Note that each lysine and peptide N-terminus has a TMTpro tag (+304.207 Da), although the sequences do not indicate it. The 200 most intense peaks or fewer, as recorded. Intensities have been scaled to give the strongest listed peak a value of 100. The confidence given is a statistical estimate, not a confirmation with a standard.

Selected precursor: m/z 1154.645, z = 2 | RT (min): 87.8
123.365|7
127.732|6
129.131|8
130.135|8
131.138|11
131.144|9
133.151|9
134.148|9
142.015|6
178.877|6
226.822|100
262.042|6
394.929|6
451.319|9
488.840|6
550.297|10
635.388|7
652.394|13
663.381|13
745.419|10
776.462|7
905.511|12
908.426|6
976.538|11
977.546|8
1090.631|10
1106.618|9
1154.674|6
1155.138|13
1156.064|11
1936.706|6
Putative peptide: MNLLEALNPDQISNK
P(correct): 0.99
Modifications: only the fixed ones; Formula: C88[13C]14H172N22[15N]4O31S; Explained intensity: 41%; Bond coverage: 7 of 14; Source protein: PotD protein (potD, Q6MN45); Position in protein: 90-104; Organism: Bdellovibrio bacteriovorus; Neutral mass: 2307.275 Da; Residues whose order the peaks leave open: M1-N2, L7-I12, S13-N14
Peak identities:
  652.394 y3
  663.381 b3
  905.511 b5
  131.138 reporter
  976.538 b6
  550.297 b2
  451.319 y1
  131.144 reporter
  133.151 reporter
  134.148 reporter
  977.546 b6 13C
  129.131 reporter
  130.135 reporter
  635.388 a3
  776.462 b4

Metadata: Source organism: Bdellovibrio bacteriovorus HD100. Experimental condition: strain: HD100 and K-12 MG1655; material: cell pellet; genotype: wild type; medium: Ca/HEPES buffer. Proteins were digested with trypsin. Instrument | Orbitrap Fusion Lumos.